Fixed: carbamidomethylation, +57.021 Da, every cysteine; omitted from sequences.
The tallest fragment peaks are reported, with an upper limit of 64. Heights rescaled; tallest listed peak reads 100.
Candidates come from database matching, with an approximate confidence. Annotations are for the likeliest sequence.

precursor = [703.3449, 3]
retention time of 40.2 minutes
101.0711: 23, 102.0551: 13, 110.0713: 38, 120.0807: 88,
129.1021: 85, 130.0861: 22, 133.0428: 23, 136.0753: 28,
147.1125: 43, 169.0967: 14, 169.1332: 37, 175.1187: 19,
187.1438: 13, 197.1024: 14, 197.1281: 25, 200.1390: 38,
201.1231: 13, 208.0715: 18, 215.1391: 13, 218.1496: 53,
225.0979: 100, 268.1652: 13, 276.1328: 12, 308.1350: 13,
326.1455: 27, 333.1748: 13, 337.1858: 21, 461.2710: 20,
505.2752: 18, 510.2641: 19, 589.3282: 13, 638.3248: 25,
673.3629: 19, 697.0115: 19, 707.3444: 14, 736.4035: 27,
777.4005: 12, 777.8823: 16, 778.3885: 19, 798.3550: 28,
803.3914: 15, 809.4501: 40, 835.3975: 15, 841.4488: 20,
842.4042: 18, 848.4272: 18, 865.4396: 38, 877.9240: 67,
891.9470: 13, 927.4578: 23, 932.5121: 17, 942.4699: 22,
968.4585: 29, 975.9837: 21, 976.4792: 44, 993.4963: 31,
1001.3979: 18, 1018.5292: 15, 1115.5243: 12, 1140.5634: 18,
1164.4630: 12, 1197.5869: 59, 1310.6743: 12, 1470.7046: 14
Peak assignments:
imm Q	101.0711
imm E	102.0551
imm H	110.0713
imm F	120.0807
y1-H2O	129.1021
y1-NH3	130.0861
imm C(cam)	133.0428
y1	147.1125
int TL-CO	187.1438
a2	197.1024
int TL-H2O	197.1281
y2-H2O	200.1390
y2-NH3	201.1231
int TL	215.1391
y2	218.1496
b2	225.0979
int FQ	276.1328
b3-H2O	308.1350
b3	326.1455
y3	333.1748
y4	461.2710
b5	510.2641
y5	589.3282
b6	638.3248
y6	736.4035
b7	798.3550
y14(2+)	835.3975
y7	865.4396
y15(2+)	891.9470
y16(2+)	942.4699
b9	968.4585
y8-NH3	976.4792
y8	993.4963
b10	1115.5243
y9	1140.5634
y10	1197.5869
y11	1310.6743
y12	1470.7046
Interpretation: SHTLAQCLGFQEFQKDAK 0.99
Precursor mass error: -1.3 ppm | Share of listed intensity explained: 67% | Organism: Homo sapiens

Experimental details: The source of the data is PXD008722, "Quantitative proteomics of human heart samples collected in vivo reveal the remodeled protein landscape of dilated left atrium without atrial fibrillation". Sample: Homo sapiens. Digestion: trypsin. Tandem mass spectra were obtained on Q Exactive by means of HCD fragmentation.